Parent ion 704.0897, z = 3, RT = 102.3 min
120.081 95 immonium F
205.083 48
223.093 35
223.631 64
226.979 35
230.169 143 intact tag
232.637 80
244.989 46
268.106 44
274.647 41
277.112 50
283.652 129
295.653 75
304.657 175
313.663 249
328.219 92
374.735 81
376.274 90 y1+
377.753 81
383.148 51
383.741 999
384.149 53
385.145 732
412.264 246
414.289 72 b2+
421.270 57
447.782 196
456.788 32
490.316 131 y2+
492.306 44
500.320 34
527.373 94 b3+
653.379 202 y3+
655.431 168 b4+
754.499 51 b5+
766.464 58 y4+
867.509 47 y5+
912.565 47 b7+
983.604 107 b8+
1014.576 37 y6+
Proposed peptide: (+229.16)-AIIQVSAALFTLYNK(+229.16)
ID confidence: very high
PTMs: a TMT 6/10/11-plex tag on the N-terminus and a TMT 6/10/11-plex tag on K15 | Monoisotopic mass: 2109.2604 Da | Error: -6.2 ppm | Bond coverage: 12 of 14 | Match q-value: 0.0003 | Order not shown by the fragments: A1-I2, S6-A7

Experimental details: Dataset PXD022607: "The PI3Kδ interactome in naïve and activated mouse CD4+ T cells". Source species: Mus musculus. Recorded for this sample: material: CD4+ T cell blasts; extract: streptavidin affinity purification; mixed: p110δ-AviTag vs control pull-down, unstimulated vs TCR-stimulated. The enzyme used for digestion was trypsin. Spectra were recorded on Q Exactive Plus using HCD fragmentation.